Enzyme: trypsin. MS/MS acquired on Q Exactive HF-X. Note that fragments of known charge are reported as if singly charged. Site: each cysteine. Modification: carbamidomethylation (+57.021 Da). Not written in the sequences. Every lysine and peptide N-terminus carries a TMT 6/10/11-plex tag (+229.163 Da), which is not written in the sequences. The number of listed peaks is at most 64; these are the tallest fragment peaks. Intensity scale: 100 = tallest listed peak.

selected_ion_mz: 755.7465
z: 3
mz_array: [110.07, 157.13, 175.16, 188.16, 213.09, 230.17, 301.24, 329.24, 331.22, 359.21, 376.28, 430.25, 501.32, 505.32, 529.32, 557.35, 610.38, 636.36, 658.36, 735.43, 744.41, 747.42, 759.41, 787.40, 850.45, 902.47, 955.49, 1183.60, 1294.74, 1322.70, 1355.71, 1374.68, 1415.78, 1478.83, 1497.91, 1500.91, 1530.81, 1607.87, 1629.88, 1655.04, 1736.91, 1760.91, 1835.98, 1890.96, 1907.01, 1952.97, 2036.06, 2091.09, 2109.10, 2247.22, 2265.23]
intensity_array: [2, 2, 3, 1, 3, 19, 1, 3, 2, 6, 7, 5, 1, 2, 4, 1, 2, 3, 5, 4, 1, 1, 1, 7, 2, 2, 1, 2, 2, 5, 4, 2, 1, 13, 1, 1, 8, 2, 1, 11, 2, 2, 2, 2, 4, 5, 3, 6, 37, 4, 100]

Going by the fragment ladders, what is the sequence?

The 3+ precursor at m/z 755.7465 corresponds to a neutral mass of 2264.218 Da.

Starting from water plus a proton (19.018), the y series reads from the C-terminus:
y1 376.28: +357.26 = K(+229.16)
y2 505.32: +129.04 = E
y3 636.36: +131.04 = M
y4 735.43: +99.07 = V
y5 850.45: +115.02 = D
y7 1294.74: +444.29 = perhaps K(+229.16) + S (order unknown)
y9 1478.83: +184.09 = perhaps P + S (order unknown)
y10 1607.87: +129.04 = E
y11 1736.91: +129.04 = E
y12 1835.98: +99.07 = V
y13 1907.01: +71.03 = A
Final y -> MH+: 358.21 = E with the terminal +229.16

Stepping through the b ions from the N-terminus, beginning from a proton (1.007):
b1 359.21: +358.20 = E with the terminal +229.16
b2 430.25: +71.04 = A
b3 529.32: +99.07 = V
b4 658.36: +129.04 = E
b5 787.40: +129.04 = E
b? 1415.78: +628.38 = a gap, not read here
b? 1530.81: +115.03 = D
b? 1629.88: +99.07 = V
b? 1760.91: +131.03 = M
Final b -> MH+ less water: 486.30 = perhaps E + K(+229.16) (order unknown)

Result: EAVEE<184.09><444.29>DVMEK, incomplete where a mass is shown.

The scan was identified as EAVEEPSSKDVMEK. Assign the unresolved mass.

The gap of 184.09 is PS, calculated 184.085.
The gap of 444.29 is SK(tmt), calculated 444.290.
Its calculated mass is 2264.218 Da, and the precursor gives 2264.218.

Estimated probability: 99%
Fragment annotation:
* 376.28 = y1 +K
* 505.32 = y2 +E
* 636.36 = y3 +M
* 735.43 = y4 +V
* 850.45 = y5 +D
* 1294.74 = y7 +SK
* 1478.83 = y9 +PS
* 1607.87 = y10 +E
* 1736.91 = y11 +E
* 1835.98 = y12 +V
* 1907.01 = y13 +A
* 359.21 = b1 +E
* 430.25 = b2 +A
* 529.32 = b3 +V
* 658.36 = b4 +E
* 787.40 = b5 +E
* 1415.78 = b9
* 1530.81 = b10 +D
* 1629.88 = b11 +V
* 1760.91 = b12 +M
* 331.22 = a1
* 501.32 = a3
* 759.41 = a5
* 2265.23 = precursor
* 744.41 = int PSSKD
* 230.17 = cleaved tag